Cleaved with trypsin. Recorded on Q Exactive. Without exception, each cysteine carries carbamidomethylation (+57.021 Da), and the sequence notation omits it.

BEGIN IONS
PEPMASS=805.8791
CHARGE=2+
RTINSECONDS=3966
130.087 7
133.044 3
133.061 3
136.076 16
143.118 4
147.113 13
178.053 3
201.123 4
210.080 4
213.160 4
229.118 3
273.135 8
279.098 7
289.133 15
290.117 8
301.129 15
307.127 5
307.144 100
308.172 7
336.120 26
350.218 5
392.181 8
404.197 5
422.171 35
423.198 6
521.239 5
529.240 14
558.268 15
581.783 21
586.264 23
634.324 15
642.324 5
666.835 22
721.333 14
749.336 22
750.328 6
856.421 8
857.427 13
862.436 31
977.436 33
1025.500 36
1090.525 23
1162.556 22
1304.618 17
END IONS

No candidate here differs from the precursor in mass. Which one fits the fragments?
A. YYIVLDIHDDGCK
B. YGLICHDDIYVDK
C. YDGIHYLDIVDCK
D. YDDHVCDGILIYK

Best fit: C

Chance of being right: 99%
Fragment matches:
* 130.087 = y1-NH3
* 133.044 = imm. C(cam)
* 136.076 = imm. Y
* 147.113 = y1
* 201.123 = int(LD-CO)
* 213.160 = int(IV)
* 229.118 = int(LD)
* 273.135 = int(HY-CO)
* 279.098 = b2
* 289.133 = y2-H2O
* 290.117 = y2-NH3
* 301.129 = int(HY)
* 307.144 = y2
* 308.172 = int(GIH)
* 336.120 = b3
* 392.181 = int(YLD)
* 422.171 = y3
* 423.198 = int(DGIH)
* 521.239 = y4
* 529.240 = int(HYLD)
* 558.268 = a5
* 581.783 = y9^2+
* 586.264 = b5
* 634.324 = y5
* 666.835 = y11^2+
* 862.436 = y7
* 977.436 = b8
* 1025.500 = y8
* 1090.525 = b9
* 1162.556 = y9
* 1304.618 = b11